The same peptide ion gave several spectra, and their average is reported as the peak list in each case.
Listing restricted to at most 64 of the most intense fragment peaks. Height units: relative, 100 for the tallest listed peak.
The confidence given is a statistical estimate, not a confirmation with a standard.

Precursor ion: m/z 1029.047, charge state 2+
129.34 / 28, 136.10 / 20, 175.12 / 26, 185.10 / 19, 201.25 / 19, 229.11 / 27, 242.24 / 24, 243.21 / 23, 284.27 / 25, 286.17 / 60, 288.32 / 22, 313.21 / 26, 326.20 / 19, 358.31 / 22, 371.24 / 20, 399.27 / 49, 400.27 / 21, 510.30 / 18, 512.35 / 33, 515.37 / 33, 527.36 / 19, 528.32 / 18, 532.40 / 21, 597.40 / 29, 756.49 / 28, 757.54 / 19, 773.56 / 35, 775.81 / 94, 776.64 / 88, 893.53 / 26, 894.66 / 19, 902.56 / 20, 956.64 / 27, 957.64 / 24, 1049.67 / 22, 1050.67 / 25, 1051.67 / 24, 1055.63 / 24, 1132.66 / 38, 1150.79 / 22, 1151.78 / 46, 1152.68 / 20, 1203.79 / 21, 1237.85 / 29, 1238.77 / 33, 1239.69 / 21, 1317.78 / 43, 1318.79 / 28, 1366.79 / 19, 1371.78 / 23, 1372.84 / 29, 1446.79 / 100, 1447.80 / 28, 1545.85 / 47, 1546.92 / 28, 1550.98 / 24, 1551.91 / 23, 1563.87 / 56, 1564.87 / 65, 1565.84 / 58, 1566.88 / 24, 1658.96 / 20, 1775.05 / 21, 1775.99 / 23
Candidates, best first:
1. DLGLLVENATEEQLGTARK (0.99)
Modifications: none | Calculated mass: 2056.0800 Da | Bonds covered: 11 of 18 | Order not fixed by the main ion series: D1-L2, T10-E11, Q13-L14, G15-K19
Assigned peaks:
m/z 1446.79: y13+
m/z 1564.87: b15-H2O+
m/z 286.17: b3+
m/z 1565.84: b15-H2O+ isotope
m/z 399.27: b4+
m/z 1545.85: y14+
m/z 1317.78: y12+
m/z 1132.66: y10+
m/z 773.56: y7+
m/z 515.37: y5-NH3+
m/z 512.35: b5+
m/z 1546.92: y14+ isotope
m/z 1318.79: y12+ isotope
m/z 1447.80: y13+ isotope
m/z 756.49: y7-NH3+
m/z 229.11: b2+
m/z 532.40: y5+
m/z 1203.79: y11+
m/z 371.24: a4+
m/z 1658.96: y15+
m/z 902.56: y8+
m/z 201.25: a2+

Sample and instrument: The biological material was derived from Zea mays. The fragments were produced by HCD. Fragment m/z values are accurate only to about 0.5.